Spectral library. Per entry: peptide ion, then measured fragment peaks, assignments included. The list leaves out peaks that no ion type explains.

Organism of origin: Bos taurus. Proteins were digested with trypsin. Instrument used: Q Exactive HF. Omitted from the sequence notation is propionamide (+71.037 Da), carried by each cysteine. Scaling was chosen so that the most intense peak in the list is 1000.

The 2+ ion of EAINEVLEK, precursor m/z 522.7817
84.045 / 110 = immonium E-H2O
84.081 / 225 = immonium K-NH3
86.097 / 1000 = immonium L/I
87.056 / 65 = immonium N
102.055 / 102 = a1
129.102 / 431 = y1-H2O
130.086 / 69 = y1-NH3
147.113 / 145 = y1
157.133 / 97 = int AI-CO
173.092 / 71 = a2
183.076 / 43 = b2-H2O
185.128 / 76 = int AI
201.087 / 58 = b2
228.134 / 43 = int IN
258.144 / 70 = y2-H2O
276.156 / 58 = y2
343.161 / 49 = int NEV
389.240 / 60 = y3
488.309 / 44 = y4
539.243 / 46 = b5-H2O
617.352 / 51 = y5
731.390 / 95 = y6
Match probability: 99%

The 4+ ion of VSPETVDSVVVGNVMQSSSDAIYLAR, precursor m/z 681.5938
187.107 / 250 = b2
201.124 / 202 = int TV
216.096 / 143 = int QS
227.103 / 217 = int PE
246.156 / 244 = y2
260.106 / 172 = int MQ
271.141 / 386 = int VGN
359.238 / 261 = y3
370.210 / 155 = int VVGN
522.306 / 1000 = y4
542.247 / 264 = int PETVD
613.319 / 178 = b6
629.280 / 142 = int PETVDS
635.385 / 507 = y5
706.431 / 174 = y6
728.346 / 288 = b7
797.369 / 245 = b8-H2O
815.377 / 185 = b8
821.445 / 300 = y7
896.439 / 228 = b9-H2O
908.469 / 327 = y8
914.451 / 247 = b9
995.508 / 360 = y9
1013.532 / 195 = b10
1082.556 / 621 = y10
1210.611 / 311 = y11
1341.656 / 217 = y12
Match probability: 99%

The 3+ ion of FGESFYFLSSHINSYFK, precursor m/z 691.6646
147.112 / 449 = y1
177.102 / 499 = a2
187.071 / 227 = int GE
200.140 / 289 = int IN-CO
201.123 / 424 = int LS
205.097 / 854 = b2
207.114 / 355 = int SF-CO
223.108 / 443 = int SY-CO
228.134 / 231 = int IN
233.166 / 445 = int FL-CO
235.109 / 260 = int SF
251.102 / 490 = int SY
261.159 / 466 = int FL
283.143 / 385 = int FY-CO
294.182 / 545 = y2
311.139 / 520 = int FY
334.140 / 327 = b3
598.316 / 435 = y10++
658.318 / 355 = y5
671.846 / 589 = y11++
753.370 / 273 = y12++
908.447 / 317 = y7
995.497 / 491 = y8
1082.522 / 1000 = y9
1195.612 / 711 = y10
1342.661 / 621 = y11
Match probability: 99%